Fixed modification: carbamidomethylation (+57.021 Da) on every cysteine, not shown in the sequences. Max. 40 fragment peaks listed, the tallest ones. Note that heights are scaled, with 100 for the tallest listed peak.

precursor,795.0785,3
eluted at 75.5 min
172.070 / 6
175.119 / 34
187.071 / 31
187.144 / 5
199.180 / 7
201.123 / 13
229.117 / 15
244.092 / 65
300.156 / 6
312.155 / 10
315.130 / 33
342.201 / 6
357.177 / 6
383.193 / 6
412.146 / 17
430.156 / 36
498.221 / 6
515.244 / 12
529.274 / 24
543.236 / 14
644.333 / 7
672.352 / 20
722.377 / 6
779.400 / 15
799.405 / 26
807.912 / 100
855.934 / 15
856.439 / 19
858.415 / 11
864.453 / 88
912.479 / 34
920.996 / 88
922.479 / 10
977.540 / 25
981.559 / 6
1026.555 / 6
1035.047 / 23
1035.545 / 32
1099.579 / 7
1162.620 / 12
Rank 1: DAGADILLGNTYHLMLRPGAER - low, 50% or DAGADIILGNTYHLMLRPGAER - low, 50%
These differ only by I and L, which have the same mass.
Observed mass: 2382.214 Da
Ions assigned (best match): {"y1 +R": 175.119, "y5": 529.274, "y12²⁺": 722.377, "y13²⁺ +N": 779.400, "y14²⁺ +G": 807.912, "y15²⁺ +L": 864.453, "y16²⁺ +L": 920.996, "y17²⁺ +I": 977.540, "y18²⁺ +D": 1035.047, "b2 +DA": 187.071, "b3 +G": 244.092, "b4 +A": 315.130, "b5 +D": 430.156, "b6 +I": 543.236, "y8-NH3": 912.479, "y10-NH3": 1162.620, "y14-NH3²⁺": 799.405, "y15-NH3²⁺": 855.934, "b5-H2O": 412.146, "a6": 515.244, "int(GN)": 172.070, "int(DI-CO)": 201.123, "int(DI)": 229.117, "int(ADI)": 300.156, "int(DIL)": 342.201, "int(GADI)": 357.177, "y15-NH3²⁺+i": 856.439, "y18²⁺+i": 1035.545}

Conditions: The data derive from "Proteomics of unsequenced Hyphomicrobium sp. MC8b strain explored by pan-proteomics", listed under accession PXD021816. Sampled organism(s): Hyphomicrobium sp. MC8b. Experimental condition: strain: MC8b; material: cells; medium: mineral minimal medium; time: exponential phase; genome: PRJEB40967. Enzymatic digestion was performed using trypsin. Run on Q Exactive HF.